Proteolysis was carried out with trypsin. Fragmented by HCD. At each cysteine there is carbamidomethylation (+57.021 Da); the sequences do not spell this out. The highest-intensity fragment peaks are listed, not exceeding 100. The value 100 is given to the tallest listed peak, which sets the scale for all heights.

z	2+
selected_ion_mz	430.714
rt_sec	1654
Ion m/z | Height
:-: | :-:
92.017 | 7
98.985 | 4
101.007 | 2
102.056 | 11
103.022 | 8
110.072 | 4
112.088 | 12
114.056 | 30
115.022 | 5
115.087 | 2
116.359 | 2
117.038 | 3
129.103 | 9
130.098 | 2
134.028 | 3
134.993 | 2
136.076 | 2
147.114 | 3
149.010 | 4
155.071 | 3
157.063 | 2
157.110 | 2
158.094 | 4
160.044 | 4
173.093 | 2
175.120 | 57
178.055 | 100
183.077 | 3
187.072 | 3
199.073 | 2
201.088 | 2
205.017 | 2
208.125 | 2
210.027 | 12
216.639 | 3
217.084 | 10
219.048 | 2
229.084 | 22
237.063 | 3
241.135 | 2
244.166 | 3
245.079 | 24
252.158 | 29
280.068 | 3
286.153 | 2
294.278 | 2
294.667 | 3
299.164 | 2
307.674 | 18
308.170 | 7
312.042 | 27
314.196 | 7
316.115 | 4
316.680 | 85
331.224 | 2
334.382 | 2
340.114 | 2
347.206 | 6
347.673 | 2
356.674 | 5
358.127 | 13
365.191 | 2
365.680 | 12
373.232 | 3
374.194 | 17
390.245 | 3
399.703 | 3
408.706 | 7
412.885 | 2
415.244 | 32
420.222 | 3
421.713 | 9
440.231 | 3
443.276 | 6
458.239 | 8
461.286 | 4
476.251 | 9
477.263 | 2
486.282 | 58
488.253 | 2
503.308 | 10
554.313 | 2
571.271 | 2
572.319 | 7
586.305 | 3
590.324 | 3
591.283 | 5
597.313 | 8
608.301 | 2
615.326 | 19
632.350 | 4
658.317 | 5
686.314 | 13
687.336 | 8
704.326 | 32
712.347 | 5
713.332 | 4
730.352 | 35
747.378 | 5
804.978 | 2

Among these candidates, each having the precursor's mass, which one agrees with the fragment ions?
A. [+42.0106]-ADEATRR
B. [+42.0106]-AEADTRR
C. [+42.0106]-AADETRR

[+42.0106]-ADEATRR, labeled A.

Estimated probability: 0.95
Peak assignments: E immonium = 102.056 | R-NH3 immonium = 112.088 | b1 = 114.056 | y1-H2O = 157.110 | y1-NH3 = 158.094 | internal-AT = 173.093 | y1 = 175.120 | a2 = 201.088 | internal-DE-CO = 217.084 | b2 = 229.084 | internal-DE = 245.079 | y4++ = 252.158 | y5-H2O++ = 307.674 | y5-NH3++ = 308.170 | y2-NH3 = 314.196 | internal-DEA = 316.115 | y5++ = 316.680 | y2 = 331.224 | b3-H2O = 340.114 | b3 = 358.127 | y6-H2O++ = 365.191 | y6-NH3++ = 365.680 | y6++ = 374.194 | y3-NH3 = 415.244 | parent-H2O++ = 421.713 | internal-EATR = 458.239 | y4-NH3 = 486.282 | y4 = 503.308 | y5-NH3 = 615.326 | y5 = 632.350 | a6 = 658.317 | b6 = 686.314 | y6-NH3 = 730.352 | y6 = 747.378